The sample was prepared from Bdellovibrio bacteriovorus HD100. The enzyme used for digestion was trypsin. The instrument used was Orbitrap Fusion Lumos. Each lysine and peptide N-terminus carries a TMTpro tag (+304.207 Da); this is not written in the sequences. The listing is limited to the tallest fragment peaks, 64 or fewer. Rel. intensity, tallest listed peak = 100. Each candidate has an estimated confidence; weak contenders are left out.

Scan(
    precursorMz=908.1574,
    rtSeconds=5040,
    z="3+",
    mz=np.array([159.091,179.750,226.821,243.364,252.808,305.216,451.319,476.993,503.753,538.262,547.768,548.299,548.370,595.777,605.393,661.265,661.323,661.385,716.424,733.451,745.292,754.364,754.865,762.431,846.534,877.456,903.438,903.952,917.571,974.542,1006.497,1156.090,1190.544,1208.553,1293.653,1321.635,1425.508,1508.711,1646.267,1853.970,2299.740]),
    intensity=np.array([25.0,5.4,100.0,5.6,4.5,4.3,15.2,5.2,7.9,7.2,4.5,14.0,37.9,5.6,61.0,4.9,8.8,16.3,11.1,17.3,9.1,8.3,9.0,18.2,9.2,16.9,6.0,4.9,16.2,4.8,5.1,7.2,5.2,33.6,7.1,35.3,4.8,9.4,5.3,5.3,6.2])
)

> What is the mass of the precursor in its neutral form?
A neutral mass of 2721.450 Da follows from (m/z − 1.00728) × 3.

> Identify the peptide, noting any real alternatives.
GADITDESDLWGQIAIQGPK
Estimated confidence: 99%

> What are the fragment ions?
W immonium	159.091
cleaved tag	305.216
y1+	451.319
b3+	548.299
y2+	548.370
y3+	605.393
b4+	661.385
y4-NH3+	716.424
y4+	733.451
b5+	762.431
y5+	846.534
b6+	877.456
y6+	917.571
b7+	1006.497
b9-H2O+	1190.544
b9+	1208.553
a10+	1293.653
b10+	1321.635

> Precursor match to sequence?
Compared with the calculated m/z (908.1563), the error amounts to +1.2 ppm.

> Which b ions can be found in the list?
b3, b4, b5, b6, b7, b9 and b10.

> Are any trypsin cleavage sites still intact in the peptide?
Zero.